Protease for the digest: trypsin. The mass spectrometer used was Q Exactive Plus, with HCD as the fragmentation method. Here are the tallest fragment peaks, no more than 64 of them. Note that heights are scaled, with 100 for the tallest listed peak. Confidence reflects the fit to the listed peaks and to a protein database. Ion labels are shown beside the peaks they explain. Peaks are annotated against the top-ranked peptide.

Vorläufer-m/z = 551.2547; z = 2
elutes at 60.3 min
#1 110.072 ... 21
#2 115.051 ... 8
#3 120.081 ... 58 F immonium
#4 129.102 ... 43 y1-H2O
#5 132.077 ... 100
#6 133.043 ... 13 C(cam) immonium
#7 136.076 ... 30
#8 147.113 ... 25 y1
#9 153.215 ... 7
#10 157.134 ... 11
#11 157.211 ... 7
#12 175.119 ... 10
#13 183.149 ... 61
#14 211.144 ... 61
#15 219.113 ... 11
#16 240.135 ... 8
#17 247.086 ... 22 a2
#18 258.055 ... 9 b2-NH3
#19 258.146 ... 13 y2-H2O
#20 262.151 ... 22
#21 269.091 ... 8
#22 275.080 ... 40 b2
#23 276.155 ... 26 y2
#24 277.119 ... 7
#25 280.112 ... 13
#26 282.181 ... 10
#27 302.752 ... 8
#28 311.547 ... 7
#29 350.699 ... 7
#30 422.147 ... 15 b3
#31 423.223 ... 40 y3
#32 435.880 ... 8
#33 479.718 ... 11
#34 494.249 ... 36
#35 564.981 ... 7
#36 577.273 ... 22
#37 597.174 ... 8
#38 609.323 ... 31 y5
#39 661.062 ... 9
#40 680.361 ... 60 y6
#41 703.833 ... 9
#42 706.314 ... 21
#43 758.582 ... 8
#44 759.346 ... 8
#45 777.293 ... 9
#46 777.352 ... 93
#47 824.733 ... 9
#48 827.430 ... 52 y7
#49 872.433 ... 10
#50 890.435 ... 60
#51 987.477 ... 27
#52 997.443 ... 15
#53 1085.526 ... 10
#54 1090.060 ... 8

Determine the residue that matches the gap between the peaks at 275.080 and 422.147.
A residue mass of 147.068, that of phenylalanine (F), matches the observed gap of 147.067.

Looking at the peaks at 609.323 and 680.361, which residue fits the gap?
Gap of 71.038 observed, consistent with residue mass 71.037 for alanine (A).

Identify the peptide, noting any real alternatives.
NC[Carbamidomethyl]FASVFEK
Estimated probability: 99%
Runners-up: none close

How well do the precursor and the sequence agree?
m/z calculated: 551.2553. Resulting error: -1.1 ppm.

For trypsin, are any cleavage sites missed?
No.

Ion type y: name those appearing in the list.
y1, y2, y3, y5, y6 and y7.

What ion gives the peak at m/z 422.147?
The annotation at m/z 422.147 is b3, which stands for the first 3 residues (NCF), charge 1+.